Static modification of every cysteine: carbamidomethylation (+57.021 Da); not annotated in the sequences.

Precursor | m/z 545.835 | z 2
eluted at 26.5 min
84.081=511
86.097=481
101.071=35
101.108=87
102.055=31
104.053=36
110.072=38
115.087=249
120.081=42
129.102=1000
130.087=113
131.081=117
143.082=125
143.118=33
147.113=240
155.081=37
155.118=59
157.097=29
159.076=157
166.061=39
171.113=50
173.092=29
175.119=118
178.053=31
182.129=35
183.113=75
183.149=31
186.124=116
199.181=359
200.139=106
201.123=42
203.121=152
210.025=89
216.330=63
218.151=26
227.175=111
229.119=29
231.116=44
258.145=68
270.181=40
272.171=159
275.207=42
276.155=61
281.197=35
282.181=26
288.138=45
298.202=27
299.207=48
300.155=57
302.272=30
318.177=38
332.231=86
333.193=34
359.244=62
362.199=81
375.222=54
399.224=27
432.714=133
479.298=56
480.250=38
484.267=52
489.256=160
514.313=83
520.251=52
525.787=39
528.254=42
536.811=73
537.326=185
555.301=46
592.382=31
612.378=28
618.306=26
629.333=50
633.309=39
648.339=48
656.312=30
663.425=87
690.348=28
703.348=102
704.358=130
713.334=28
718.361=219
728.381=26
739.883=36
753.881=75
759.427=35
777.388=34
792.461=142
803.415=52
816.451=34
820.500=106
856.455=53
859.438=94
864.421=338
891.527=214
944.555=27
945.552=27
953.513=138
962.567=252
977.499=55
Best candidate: KAVEALFGKK (confident, 99%)
Mods: none | Calculated monoisotopic mass: 1089.6546 Da | Backbone bonds with an ion: 9 of 9 | Observed mass: 1089.655 Da | Residues the ladder does not order: none
Peak assignments: 84.081: imm K-NH3, 86.097: imm L/I, 101.108: a1, 102.055: imm E, 120.081: imm F, 129.102: y1-H2O, 130.087: y1-NH3, 147.113: y1, 182.129: b2-H2O, 183.113: b2-NH3, 200.139: b2, 275.207: y2, 281.197: b3-H2O, 282.181: b3-NH3, 299.207: b3, 300.155: AVE internal, 332.231: y3, 333.193: FGK internal, 479.298: y4, 537.326: prec-NH3²⁺, 592.382: y5, 612.378: b6, 663.425: y6, 792.461: y7, 891.527: y8, 944.555: b9, 945.552: b9 iso1, 962.567: y9

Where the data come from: Digestion of the proteins employed trypsin. Acquired on Q Exactive HF-X with HCD.